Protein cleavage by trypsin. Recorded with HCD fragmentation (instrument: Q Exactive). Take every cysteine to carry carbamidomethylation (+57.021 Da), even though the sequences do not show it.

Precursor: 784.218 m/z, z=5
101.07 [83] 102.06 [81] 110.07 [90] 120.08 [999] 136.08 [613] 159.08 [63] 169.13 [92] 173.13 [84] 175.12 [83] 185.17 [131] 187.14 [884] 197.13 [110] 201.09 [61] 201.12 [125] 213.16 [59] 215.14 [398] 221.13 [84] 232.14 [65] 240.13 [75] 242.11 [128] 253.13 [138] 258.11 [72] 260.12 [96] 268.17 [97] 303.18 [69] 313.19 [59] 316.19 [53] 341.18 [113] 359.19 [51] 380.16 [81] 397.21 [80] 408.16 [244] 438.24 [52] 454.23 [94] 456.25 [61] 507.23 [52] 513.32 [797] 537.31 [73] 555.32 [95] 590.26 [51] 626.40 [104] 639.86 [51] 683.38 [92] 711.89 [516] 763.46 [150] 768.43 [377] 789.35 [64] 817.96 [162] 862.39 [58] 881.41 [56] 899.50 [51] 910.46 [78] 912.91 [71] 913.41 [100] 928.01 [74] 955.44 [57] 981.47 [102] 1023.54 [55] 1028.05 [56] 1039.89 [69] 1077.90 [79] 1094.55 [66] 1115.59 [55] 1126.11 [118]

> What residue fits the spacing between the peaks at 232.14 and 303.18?
Between the peaks lies a gap of 71.04, matching alanine (A), for which the residue mass is 71.04.

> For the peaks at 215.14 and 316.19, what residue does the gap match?
The observed gap, 101.05, agrees with the residue mass of threonine (T), 101.05.

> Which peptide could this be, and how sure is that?
1) TLTGTVIDSGDGVTHVIPVAEGYVIGSCIK[GG]HIPIAGR, probability 0.99

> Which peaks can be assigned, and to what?
ion	m/z
immonium E	102.06
immonium H	110.07
immonium Y	136.08
int(TG)	159.08
int(TV-CO)	173.13
y(1)	175.12
int(VI-CO)	185.17
a(2)	187.14
b(2)-H2O	197.13
int(AE)	201.09
int(TV)	201.12
int(VI)	213.16
b(2)	215.14
y(2)	232.14
int(TGT-H2O)	242.11
int(AEG)	258.11
int(TGT)	260.12
int(PVA)	268.17
y(3)	303.18
b(3)	316.19
int(TGTV)	359.19
int(PVAE)	397.21
int(PVAEG)	454.23
b(5)-H2O	456.25
y(5)	513.32
b(6)-H2O	555.32
y(6)	626.40
y(10)++	639.86
y(11)++	683.38
y(12)++	711.89
y(7)	763.46
y(13)++	768.43
y(14)++	817.96
y(15)++	899.50
y(16)++	928.01
y(18)++	1028.05
y(30)+++	1077.90
y(31)+++	1115.59
y(20)++	1126.11